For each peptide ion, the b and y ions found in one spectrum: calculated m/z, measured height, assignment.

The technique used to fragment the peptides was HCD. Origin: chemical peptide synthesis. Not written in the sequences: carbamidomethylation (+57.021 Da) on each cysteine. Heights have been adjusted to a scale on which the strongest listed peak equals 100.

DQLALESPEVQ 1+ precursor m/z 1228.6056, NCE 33
> m/z = 147.076 | I = 19 | label = y1
> m/z = 244.093 | I = 64 | label = b2
> m/z = 246.145 | I = 57 | label = y2
> m/z = 357.177 | I = 80 | label = b3
> m/z = 375.187 | I = 4 | label = y3
> m/z = 428.214 | I = 72 | label = b4
> m/z = 472.240 | I = 100 | label = y4
> m/z = 541.298 | I = 18 | label = b5
> m/z = 559.272 | I = 27 | label = y5
> m/z = 670.341 | I = 10 | label = b6
> m/z = 688.315 | I = 1 | label = y6
> m/z = 757.373 | I = 6 | label = b7
> m/z = 801.399 | I = 1 | label = y7
> m/z = 854.425 | I = 1 | label = b8
> m/z = 872.436 | I = 1 | label = y8
> m/z = 983.468 | I = 1 | label = b9
> m/z = 1082.536 | I = 1 | label = b10

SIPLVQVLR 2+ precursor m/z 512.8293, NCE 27
> m/z = 175.119 | I = 1 | label = y1
> m/z = 201.123 | I = 5 | label = b2
> m/z = 288.203 | I = 1 | label = y2
> m/z = 298.176 | I = 1 | label = b3
> m/z = 307.703 | I = 1 | label = y5^2
> m/z = 364.245 | I = 1 | label = y6^2
> m/z = 387.271 | I = 1 | label = y3
> m/z = 412.771 | I = 100 | label = y7^2
> m/z = 469.313 | I = 1 | label = y8^2
> m/z = 510.329 | I = 1 | label = b5
> m/z = 515.330 | I = 5 | label = y4
> m/z = 614.398 | I = 14 | label = y5
> m/z = 727.482 | I = 5 | label = y6
> m/z = 824.535 | I = 24 | label = y7

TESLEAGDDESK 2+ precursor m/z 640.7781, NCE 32
> m/z = 147.113 | I = 9 | label = y1
> m/z = 231.098 | I = 100 | label = b2
> m/z = 234.145 | I = 22 | label = y2
> m/z = 318.130 | I = 45 | label = b3
> m/z = 325.635 | I = 1 | label = y6^2
> m/z = 363.187 | I = 12 | label = y3
> m/z = 431.214 | I = 4 | label = b4
> m/z = 478.214 | I = 22 | label = y4
> m/z = 560.256 | I = 3 | label = b5
> m/z = 593.241 | I = 8 | label = y5
> m/z = 631.293 | I = 1 | label = b6
> m/z = 650.263 | I = 54 | label = y6
> m/z = 721.300 | I = 80 | label = y7
> m/z = 850.342 | I = 63 | label = y8
> m/z = 963.427 | I = 22 | label = y9
> m/z = 1050.459 | I = 80 | label = y10
> m/z = 1179.501 | I = 2 | label = y11

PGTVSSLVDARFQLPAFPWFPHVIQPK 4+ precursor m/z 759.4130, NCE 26
> m/z = 147.113 | I = 7 | label = y1
> m/z = 155.081 | I = 23 | label = b2
> m/z = 244.166 | I = 30 | label = y2
> m/z = 256.129 | I = 29 | label = b3
> m/z = 355.198 | I = 27 | label = b4
> m/z = 361.221 | I = 14 | label = y6^2
> m/z = 372.224 | I = 6 | label = y3
> m/z = 409.748 | I = 88 | label = y7^2
> m/z = 442.230 | I = 12 | label = b5
> m/z = 483.282 | I = 18 | label = y8^2
> m/z = 485.308 | I = 9 | label = y4
> m/z = 521.954 | I = 4 | label = y13^3
> m/z = 529.262 | I = 5 | label = b6
> m/z = 542.293 | I = 2 | label = b11^2
> m/z = 576.322 | I = 8 | label = y9^2
> m/z = 584.377 | I = 13 | label = y5
> m/z = 624.848 | I = 84 | label = y10^2
> m/z = 642.346 | I = 22 | label = b7
> m/z = 679.857 | I = 14 | label = b13^2
> m/z = 698.382 | I = 16 | label = y11^2
> m/z = 703.391 | I = 5 | label = y17^3
> m/z = 721.436 | I = 11 | label = y6
> m/z = 727.070 | I = 40 | label = y18^3
> m/z = 736.399 | I = 41 | label = b14^2
> m/z = 741.414 | I = 12 | label = b8
> m/z = 765.413 | I = 17 | label = y19^3
> m/z = 782.427 | I = 24 | label = y13^2
> m/z = 784.925 | I = 7 | label = b15^2
> m/z = 798.435 | I = 17 | label = y20^3
> m/z = 817.758 | I = 5 | label = b22^3
> m/z = 818.488 | I = 100 | label = y7
> m/z = 820.444 | I = 63 | label = b16^2
> m/z = 836.130 | I = 5 | label = y21^3
> m/z = 850.781 | I = 5 | label = b23^3
> m/z = 856.441 | I = 21 | label = b9
> m/z = 865.141 | I = 13 | label = y22^3
> m/z = 888.476 | I = 14 | label = b24^3
> m/z = 893.978 | I = 51 | label = b17^2
> m/z = 894.151 | I = 29 | label = y23^3
> m/z = 927.174 | I = 4 | label = y24^3
> m/z = 927.478 | I = 47 | label = b10
> m/z = 931.162 | I = 10 | label = b25^3
> m/z = 942.504 | I = 5 | label = b18^2
> m/z = 965.557 | I = 17 | label = y8
> m/z = 1035.544 | I = 12 | label = b19^2
> m/z = 1109.078 | I = 5 | label = b20^2
> m/z = 1151.636 | I = 9 | label = y9
> m/z = 1248.689 | I = 30 | label = y10
> m/z = 1471.790 | I = 8 | label = b14

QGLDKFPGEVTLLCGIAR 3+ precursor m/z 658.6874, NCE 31
> m/z = 175.119 | I = 11 | label = y1
> m/z = 186.087 | I = 6 | label = b2
> m/z = 246.156 | I = 6 | label = y2
> m/z = 288.650 | I = 6 | label = y5^2
> m/z = 299.171 | I = 6 | label = b3
> m/z = 345.192 | I = 7 | label = y6^2
> m/z = 359.240 | I = 3 | label = y3
> m/z = 401.734 | I = 2 | label = y7^2
> m/z = 414.198 | I = 2 | label = b4
> m/z = 416.262 | I = 32 | label = y4
> m/z = 452.258 | I = 1 | label = y8^2
> m/z = 486.743 | I = 4 | label = b9^2
> m/z = 536.277 | I = 6 | label = b10^2
> m/z = 542.293 | I = 3 | label = b5
> m/z = 576.292 | I = 97 | label = y5
> m/z = 586.801 | I = 6 | label = b11^2
> m/z = 643.343 | I = 6 | label = b12^2
> m/z = 643.350 | I = 6 | label = y12^2
> m/z = 689.376 | I = 100 | label = y6
> m/z = 716.884 | I = 1 | label = y13^2
> m/z = 786.414 | I = 1 | label = b7
> m/z = 802.460 | I = 42 | label = y7
> m/z = 838.445 | I = 1 | label = y15^2
> m/z = 843.436 | I = 1 | label = b8
> m/z = 894.987 | I = 1 | label = y16^2
> m/z = 903.508 | I = 57 | label = y8
> m/z = 972.479 | I = 6 | label = b9
> m/z = 1002.576 | I = 9 | label = y9
> m/z = 1071.547 | I = 3 | label = b10
> m/z = 1172.595 | I = 2 | label = b11
> m/z = 1188.641 | I = 3 | label = y11
> m/z = 1285.679 | I = 9 | label = b12
> m/z = 1285.693 | I = 9 | label = y12

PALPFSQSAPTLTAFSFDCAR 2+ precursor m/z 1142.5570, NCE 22
> m/z = 175.119 | I = 5 | label = y1
> m/z = 282.181 | I = 7 | label = b3
> m/z = 406.187 | I = 7 | label = y3
> m/z = 526.302 | I = 5 | label = b5
> m/z = 613.334 | I = 4 | label = b6
> m/z = 741.393 | I = 9 | label = b7
> m/z = 755.314 | I = 8 | label = y6
> m/z = 828.425 | I = 4 | label = b8
> m/z = 899.462 | I = 32 | label = b9
> m/z = 973.420 | I = 7 | label = y8
> m/z = 1001.970 | I = 100 | label = y18^2
> m/z = 1058.512 | I = 29 | label = y19^2
> m/z = 1074.467 | I = 12 | label = y9
> m/z = 1385.652 | I = 54 | label = y12
> m/z = 1456.689 | I = 9 | label = y13
> m/z = 1543.721 | I = 13 | label = y14
> m/z = 1671.780 | I = 7 | label = y15
> m/z = 1758.812 | I = 5 | label = y16

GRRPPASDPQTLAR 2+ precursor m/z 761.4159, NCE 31
> m/z = 175.119 | I = 5 | label = y1
> m/z = 246.156 | I = 2 | label = y2
> m/z = 370.231 | I = 11 | label = b3
> m/z = 419.220 | I = 1 | label = b8^2
> m/z = 654.855 | I = 9 | label = y12^2
> m/z = 674.360 | I = 2 | label = b13^2
> m/z = 685.399 | I = 100 | label = y6
> m/z = 837.433 | I = 55 | label = b8
> m/z = 1062.544 | I = 1 | label = b10
> m/z = 1152.601 | I = 13 | label = y11
> m/z = 1276.676 | I = 1 | label = b12